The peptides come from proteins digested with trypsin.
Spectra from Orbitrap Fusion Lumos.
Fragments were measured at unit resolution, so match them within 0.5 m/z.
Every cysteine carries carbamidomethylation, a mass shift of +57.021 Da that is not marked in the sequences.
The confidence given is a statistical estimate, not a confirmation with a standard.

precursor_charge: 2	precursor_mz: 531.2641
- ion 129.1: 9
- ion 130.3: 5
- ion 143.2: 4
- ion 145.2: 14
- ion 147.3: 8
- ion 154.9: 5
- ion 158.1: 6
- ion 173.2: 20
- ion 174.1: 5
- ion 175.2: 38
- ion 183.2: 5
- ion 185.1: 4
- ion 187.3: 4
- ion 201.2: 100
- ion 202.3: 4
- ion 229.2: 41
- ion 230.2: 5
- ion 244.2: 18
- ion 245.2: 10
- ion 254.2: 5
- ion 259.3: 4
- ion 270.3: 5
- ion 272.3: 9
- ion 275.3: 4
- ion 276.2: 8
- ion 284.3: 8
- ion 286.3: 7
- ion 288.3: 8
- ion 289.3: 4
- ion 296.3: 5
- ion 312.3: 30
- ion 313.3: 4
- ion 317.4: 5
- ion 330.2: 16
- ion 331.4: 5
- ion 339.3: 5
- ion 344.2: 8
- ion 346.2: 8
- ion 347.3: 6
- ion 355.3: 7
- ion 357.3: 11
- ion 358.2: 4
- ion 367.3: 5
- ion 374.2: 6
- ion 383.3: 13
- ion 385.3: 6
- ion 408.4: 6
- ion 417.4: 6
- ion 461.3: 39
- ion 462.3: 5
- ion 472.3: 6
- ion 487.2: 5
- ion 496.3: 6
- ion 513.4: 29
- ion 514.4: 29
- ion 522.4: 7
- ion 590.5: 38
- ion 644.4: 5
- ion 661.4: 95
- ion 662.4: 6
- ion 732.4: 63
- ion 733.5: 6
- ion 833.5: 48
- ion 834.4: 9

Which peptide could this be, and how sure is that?
DLTAAEGQTR [99%]

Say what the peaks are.
y1-NH3+ (158.1) | y1+ (175.2) | a2+ (201.2) | b2+ (229.2) | y2-NH3+ (259.3) | y2+ (276.2) | b3-H2O+ (312.3) | b3+ (330.2) | b4-H2O+ (383.3) | y4+ (461.3) | y4+ isotope (462.3) | b5+ (472.3) | y5+ (590.5) | y6-NH3+ (644.4) | y6+ (661.4) | y6+ isotope (662.4) | y7+ (732.4) | y7+ isotope (733.5) | y8+ (833.5) | y8+ isotope (834.4)

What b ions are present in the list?
b2, b3 and b5.